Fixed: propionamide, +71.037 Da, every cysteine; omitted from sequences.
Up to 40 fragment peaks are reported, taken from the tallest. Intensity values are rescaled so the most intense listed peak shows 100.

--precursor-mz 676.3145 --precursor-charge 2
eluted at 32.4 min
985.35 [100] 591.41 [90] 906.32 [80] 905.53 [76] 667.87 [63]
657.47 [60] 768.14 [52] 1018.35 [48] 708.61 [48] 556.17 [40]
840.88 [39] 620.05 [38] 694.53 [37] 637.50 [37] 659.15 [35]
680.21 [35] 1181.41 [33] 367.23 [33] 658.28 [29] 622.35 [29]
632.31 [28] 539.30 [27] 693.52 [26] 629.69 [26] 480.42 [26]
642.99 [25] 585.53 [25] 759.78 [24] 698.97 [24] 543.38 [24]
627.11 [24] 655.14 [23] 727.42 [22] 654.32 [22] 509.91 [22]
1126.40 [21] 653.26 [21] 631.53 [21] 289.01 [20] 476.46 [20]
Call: VAYLHDNGDYGK
Confidence: 0.99
Modifications: none | Calculated monoisotopic mass: 1350.6204 Da | Error: -4.4 ppm | Bond coverage: 8 of 11 | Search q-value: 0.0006 | From protein: Branched-chain amino acid ABC transporter substrate-binding protein (Defa_08580, A0ABQ0E7C3) | Residues: 166-177 | Measured neutral mass: 1350.614 Da
Identified fragments:
985.35 [100][b9] 591.41 [90][y10²⁺] 906.32 [80][unassigned] 905.53 [76][y8] 667.87 [63][unassigned]
657.47 [60][unassigned] 768.14 [52][y7] 1018.35 [48][y9] 708.61 [48][unassigned] 556.17 [40][unassigned]
840.88 [39][unassigned] 620.05 [38][unassigned] 694.53 [37][unassigned] 637.50 [37][unassigned] 659.15 [35][unassigned]
680.21 [35][unassigned] 1181.41 [33][y10] 367.23 [33][y3] 658.28 [29][unassigned] 622.35 [29][unassigned]
632.31 [28][unassigned] 539.30 [27][y5] 693.52 [26][unassigned] 629.69 [26][unassigned] 480.42 [26][unassigned]
642.99 [25][unassigned] 585.53 [25][unassigned] 759.78 [24][unassigned] 698.97 [24][unassigned] 543.38 [24][unassigned]
627.11 [24][y11²⁺] 655.14 [23][unassigned] 727.42 [22][unassigned] 654.32 [22][unassigned] 509.91 [22][y9²⁺]
1126.40 [21][unassigned] 653.26 [21][y6] 631.53 [21][unassigned] 289.01 [20][unassigned] 476.46 [20][unassigned]

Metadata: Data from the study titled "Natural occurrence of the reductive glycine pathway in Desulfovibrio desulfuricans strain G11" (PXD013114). The origin of the sample is Desulfovibrio falkowii. Conditions of this sample: strain: G11 (DSM 7057); material: cells; medium: heterotrophic (acetate/H2/CO2/sulphate); time: late exponential phase. Digested with trypsin. The spectra come from LTQ Orbitrap, and fragmentation was by CID. The fragment scans are low resolution (about ±0.5 m/z).